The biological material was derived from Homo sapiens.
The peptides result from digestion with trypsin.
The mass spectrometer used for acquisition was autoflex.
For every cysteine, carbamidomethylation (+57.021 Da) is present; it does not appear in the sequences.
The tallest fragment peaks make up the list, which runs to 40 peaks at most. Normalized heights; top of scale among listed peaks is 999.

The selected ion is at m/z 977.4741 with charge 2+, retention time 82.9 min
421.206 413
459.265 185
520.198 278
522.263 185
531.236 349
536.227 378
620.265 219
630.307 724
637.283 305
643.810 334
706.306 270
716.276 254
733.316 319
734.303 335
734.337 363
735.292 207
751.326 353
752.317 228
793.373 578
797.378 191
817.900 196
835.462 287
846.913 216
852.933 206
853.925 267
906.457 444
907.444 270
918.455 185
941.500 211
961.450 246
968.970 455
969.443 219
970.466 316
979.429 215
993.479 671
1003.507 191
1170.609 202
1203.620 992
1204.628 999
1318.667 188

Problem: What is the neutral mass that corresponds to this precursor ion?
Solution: Subtract 1.00728 from the m/z and multiply the result by 2: 1952.934 Da.

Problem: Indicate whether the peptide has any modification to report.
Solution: None.

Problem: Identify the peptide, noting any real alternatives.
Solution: YSAVDTNPLSLYVMHPF
Confidence: confident, 99%
Next best: nothing close

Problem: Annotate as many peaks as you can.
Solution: 1204.628 -> y10 iso1, 1203.620 -> y10, 630.307 -> y5, 993.479 -> y8, 793.373 -> y6, 968.970 -> precursor-NH3++, 906.457 -> y7, 421.206 -> b4, 536.227 -> b5, 751.326 -> b7, 531.236 -> y4, 734.303 -> b7-NH3, 733.316 -> b7-H2O, 637.283 -> b6, 961.450 -> b9

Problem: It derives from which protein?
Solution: Ethanolaminephosphotransferase 1 (SELENOI, Q9C0D9), residues 20 to 36.